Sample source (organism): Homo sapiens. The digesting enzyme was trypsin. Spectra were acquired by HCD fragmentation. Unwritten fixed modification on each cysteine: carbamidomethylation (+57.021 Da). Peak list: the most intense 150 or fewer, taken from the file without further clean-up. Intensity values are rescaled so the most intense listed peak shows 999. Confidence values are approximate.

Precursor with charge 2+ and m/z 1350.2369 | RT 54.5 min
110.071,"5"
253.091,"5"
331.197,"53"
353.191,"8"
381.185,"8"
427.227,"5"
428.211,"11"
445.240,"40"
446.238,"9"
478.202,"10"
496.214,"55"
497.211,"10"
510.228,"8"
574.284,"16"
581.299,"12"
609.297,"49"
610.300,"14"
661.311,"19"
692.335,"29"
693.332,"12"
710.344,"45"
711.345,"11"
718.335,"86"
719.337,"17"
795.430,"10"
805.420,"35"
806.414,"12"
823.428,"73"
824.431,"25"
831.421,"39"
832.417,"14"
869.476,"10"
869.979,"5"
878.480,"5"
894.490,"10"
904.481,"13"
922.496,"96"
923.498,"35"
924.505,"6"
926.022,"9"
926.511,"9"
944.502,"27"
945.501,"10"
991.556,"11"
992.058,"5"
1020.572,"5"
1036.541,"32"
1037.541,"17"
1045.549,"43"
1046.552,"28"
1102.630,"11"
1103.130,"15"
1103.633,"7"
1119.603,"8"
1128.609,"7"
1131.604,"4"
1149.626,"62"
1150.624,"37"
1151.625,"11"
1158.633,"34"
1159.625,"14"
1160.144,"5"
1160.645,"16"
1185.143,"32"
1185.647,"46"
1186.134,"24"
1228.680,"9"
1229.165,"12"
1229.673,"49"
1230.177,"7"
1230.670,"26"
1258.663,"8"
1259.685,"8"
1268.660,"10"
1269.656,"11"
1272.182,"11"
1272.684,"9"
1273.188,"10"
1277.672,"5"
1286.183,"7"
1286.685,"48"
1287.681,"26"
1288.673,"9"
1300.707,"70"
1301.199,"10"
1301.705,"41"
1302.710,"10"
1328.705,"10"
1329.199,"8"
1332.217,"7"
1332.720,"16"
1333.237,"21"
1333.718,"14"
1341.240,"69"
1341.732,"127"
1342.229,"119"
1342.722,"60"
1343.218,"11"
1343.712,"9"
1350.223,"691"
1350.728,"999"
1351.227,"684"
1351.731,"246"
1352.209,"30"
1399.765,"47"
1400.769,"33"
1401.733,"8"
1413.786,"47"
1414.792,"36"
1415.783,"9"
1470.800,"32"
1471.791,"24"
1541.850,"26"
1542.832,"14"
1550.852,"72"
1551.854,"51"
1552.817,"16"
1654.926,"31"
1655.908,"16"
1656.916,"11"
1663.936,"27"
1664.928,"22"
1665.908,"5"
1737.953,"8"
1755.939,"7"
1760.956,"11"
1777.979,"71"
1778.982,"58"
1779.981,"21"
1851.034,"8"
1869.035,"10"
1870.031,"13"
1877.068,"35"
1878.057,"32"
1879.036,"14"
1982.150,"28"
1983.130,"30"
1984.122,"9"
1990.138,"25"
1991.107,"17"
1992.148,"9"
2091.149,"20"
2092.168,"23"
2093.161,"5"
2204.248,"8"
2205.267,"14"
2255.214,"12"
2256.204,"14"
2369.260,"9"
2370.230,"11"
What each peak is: 110.071 is immonium H, 253.091 is internal HD, 331.197 is y3+, 353.191 is a4+, 381.185 is b4+, 427.227 is y4-H2O+, 428.211 is y4-NH3+, 445.240 is y4+, 478.202 is b5-H2O+, 496.214 is b5+, 574.284 is y5+, 581.299 is a6+, 609.297 is b6+, 610.300 is b6+ isotope, 661.311 is y6+, 692.335 is b7-H2O+, 693.332 is b7-H2O+ isotope, 710.344 is b7+, 711.345 is b7+ isotope, 718.335 is y7+, 719.337 is y7+ isotope, 795.430 is a8+, 805.420 is b8-H2O+, 823.428 is b8+, 824.431 is b8+ isotope, 831.421 is y8+, 832.417 is y8+ isotope, 869.476 is b17-H2O++, 869.979 is b17-H2O++ isotope, 878.480 is b17++, 904.481 is b9-H2O+, 922.496 is b9+, 923.498 is b9+ isotope, 924.505 is b9+ 2nd isotope, 926.022 is b18-H2O++, 926.511 is b18-NH3++, 944.502 is y9+, 945.501 is y9+ isotope, 1036.541 is b10+, 1037.541 is b10+ isotope, 1045.549 is y10+, 1046.552 is y10+ isotope, 1102.630 is y21++, 1103.130 is y21++ isotope, 1103.633 is y21++ 2nd isotope, 1119.603 is b22-NH3++, 1131.604 is b11-H2O+, 1149.626 is b11+, 1150.624 is b11+ isotope, 1151.625 is b11+ 2nd isotope, 1158.633 is y11+, 1160.144 is y22++, 1185.143 is b23++, 1185.647 is b23++ isotope, 1228.680 is y23++, 1229.673 is y12+, 1230.670 is y12+ isotope, 1268.660 is b12-H2O+, 1269.656 is b12-NH3+, 1272.182 is y24++, 1272.684 is y24++ isotope, 1273.188 is y24++ 2nd isotope, 1286.685 is b12+, 1287.681 is b12+ isotope, 1288.673 is b12+ 2nd isotope, 1300.707 is y13+, 1301.705 is y13+ isotope, 1302.710 is y13+ 2nd isotope, 1341.240 is precursor-H2O++, 1341.732 is precursor-NH3++, 1342.229 is precursor-NH3++ isotope, 1342.722 is precursor-NH3++ 2nd isotope, 1343.218 is precursor-NH3++ 3rd isotope, 1399.765 is b13+, 1400.769 is b13+ isotope, 1413.786 is y14+, 1414.792 is y14+ isotope, 1470.800 is b14+, 1471.791 is b14+ isotope, 1541.850 is b15+, 1550.852 is y15+, 1551.854 is y15+ isotope, 1654.926 is b16+, 1663.936 is y16+, 1664.928 is y16+ isotope, 1737.953 is b17-H2O+, 1760.956 is y17-NH3+, 1777.979 is y17+, 1778.982 is y17+ isotope, 1779.981 is y17+ 2nd isotope, 1851.034 is b18-H2O+, 1869.035 is b18+, 1870.031 is b18+ isotope, 1877.068 is y18+, 1878.057 is y18+ isotope, 1982.150 is b19+, 1990.138 is y19+, 2091.149 is y20+, 2092.168 is y20+ isotope, 2093.161 is y20+ 2nd isotope, 2204.248 is y21+, 2205.267 is y21+ isotope, 2255.214 is b22+, 2256.204 is b22+ isotope, 2369.260 is b23+
Best match: VGSHDLTLVNLHLAALTLLGSENPSK
Conf.: confident, 99%
Runners-up: none
Modifications: none
Intensity explained: 48%
Bonds covered: 22 of 25
Species: Homo sapiens
Precursor neutral mass: 2698.459 Da
Residues whose order the peaks leave open: V1-G2, P24-K26